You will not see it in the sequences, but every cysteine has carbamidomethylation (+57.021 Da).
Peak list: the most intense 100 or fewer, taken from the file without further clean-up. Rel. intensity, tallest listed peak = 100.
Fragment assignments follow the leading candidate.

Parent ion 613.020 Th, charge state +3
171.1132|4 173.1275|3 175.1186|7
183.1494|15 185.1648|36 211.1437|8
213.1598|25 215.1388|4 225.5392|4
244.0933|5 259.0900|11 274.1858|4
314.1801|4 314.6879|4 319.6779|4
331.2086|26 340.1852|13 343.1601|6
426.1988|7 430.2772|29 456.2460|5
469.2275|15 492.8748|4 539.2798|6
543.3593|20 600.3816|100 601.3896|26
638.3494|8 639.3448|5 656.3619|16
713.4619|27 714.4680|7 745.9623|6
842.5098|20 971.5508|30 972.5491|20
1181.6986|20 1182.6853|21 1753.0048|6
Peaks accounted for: 171.1132 is int. VA | 175.1186 is y1 | 183.1494 is int. PI-28 | 185.1648 is a2 | 211.1437 is int. PI | 213.1598 is b2 | 244.0933 is int. AGD | 259.0900 is int. EE | 274.1858 is y2 | 314.1801 is y3-17 | 331.2086 is y3 | 340.1852 is int. PIE | 343.1601 is int. VAGD | 430.2772 is y4 | 456.2460 is b5 | 469.2275 is int. PIEE | 543.3593 is y5 | 600.3816 is y6 | 601.3896 is y6+i | 638.3494 is b7-18 | 656.3619 is b7 | 713.4619 is y7 | 714.4680 is y7+i | 842.5098 is y8 | 971.5508 is y9 | 972.5491 is y9+i | 1181.6986 is y11
ID: IVAGDVTPIEEIGLVGVR
Reliability: firm, 99%
Other contenders: none
Theoretical neutral mass: 1836.0357 Da
Explained intensity: 87%
Specificity: one end was not made by the enzyme

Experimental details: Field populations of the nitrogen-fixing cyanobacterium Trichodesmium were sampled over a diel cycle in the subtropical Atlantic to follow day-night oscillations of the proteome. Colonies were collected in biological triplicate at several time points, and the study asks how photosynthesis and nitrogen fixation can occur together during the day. The sample: organism: Trichodesmium; material: colonies of mixed morphology; setting: open ocean surface, subtropical Atlantic; extract: SDS protein extract, tryptic digest. Proteins were subjected to digestion with trypsin. The data come from Q Exactive HF.